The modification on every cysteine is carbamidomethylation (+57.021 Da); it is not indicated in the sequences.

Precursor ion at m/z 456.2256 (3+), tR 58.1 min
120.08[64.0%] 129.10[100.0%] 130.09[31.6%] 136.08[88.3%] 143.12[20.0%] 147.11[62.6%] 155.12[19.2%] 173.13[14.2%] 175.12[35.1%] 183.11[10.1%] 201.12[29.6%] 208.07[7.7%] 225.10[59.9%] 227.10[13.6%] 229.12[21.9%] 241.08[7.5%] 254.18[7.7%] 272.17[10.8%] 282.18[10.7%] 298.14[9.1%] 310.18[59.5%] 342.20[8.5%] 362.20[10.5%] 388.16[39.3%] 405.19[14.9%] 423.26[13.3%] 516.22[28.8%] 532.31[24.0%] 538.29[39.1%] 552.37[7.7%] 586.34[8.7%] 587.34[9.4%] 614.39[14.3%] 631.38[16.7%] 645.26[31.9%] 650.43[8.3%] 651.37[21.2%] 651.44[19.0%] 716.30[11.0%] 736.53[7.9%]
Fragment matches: 147.11 -> y1 +K, 310.18 -> y2 +Y, 423.26 -> y3 +I, 538.29 -> y4 +D, 651.37 -> y5 +I, 225.10 -> b2 +SH, 388.16 -> b3 +Y, 516.22 -> b4 +Q, 645.26 -> b5 +E, 716.30 -> b6 +A, 129.10 -> y1-H2O, 130.09 -> y1-NH3, 201.12 -> internal ID-CO, 229.12 -> internal ID, 342.20 -> internal IDI, 136.08 -> Y immonium
Peptide: SHYQEAIDIYK
Est. probability: 0.99
PTMs: none | Elemental formula: C62H91N15O20 | Theoretical neutral mass: 1365.6565 Da | Precursor error: -1.1 ppm | Bond coverage: 9 of 10 | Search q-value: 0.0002 | Measured neutral mass: 1365.655 Da

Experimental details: Species in the dataset: Homo sapiens and Mus musculus. The digestion used trypsin. Note that the instrument was Orbitrap Exploris 480.